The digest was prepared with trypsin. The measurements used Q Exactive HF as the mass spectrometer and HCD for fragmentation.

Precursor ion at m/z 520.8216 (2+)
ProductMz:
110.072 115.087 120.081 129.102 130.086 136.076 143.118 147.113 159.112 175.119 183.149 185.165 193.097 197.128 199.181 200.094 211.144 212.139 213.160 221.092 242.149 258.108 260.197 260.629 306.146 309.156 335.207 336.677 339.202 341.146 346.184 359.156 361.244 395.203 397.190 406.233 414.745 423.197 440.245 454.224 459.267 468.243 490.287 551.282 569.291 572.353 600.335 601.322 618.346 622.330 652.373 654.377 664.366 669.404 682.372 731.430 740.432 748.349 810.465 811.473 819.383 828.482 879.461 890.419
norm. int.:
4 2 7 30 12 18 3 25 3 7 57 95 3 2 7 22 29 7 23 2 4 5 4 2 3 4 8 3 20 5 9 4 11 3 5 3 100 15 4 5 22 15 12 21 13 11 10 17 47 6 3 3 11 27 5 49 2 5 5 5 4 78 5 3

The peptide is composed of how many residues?
Peptide length = 9 residues.

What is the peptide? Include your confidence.
1. LVPLQETIK - very high

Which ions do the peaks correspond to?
{"y7++": 414.745, "a2+": 185.165, "y7+": 828.482, "int PL-CO": 183.149, "y6+": 731.430, "y5+": 618.346, "y1-H2O+": 129.102, "int PL": 211.144, "y1+": 147.113, "b2+": 213.160, "int PLQ": 339.202, "y5-NH3+": 601.322, "int PLQE": 468.243, "int PLQET": 569.291, "y1-NH3+": 130.086, "y4+": 490.287, "y3+": 361.244, "y5-H2O+": 600.335, "int QET-H2O": 341.146, "int QE": 258.108, "int PLQETI": 682.372, "y7-H2O+": 810.465, "int QET": 359.156, "y2+": 260.197, "int LQ": 242.149, "y7-NH3++": 406.233, "int VP": 197.128}

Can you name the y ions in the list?
y1, y2, y3, y4, y5, y6 and y7.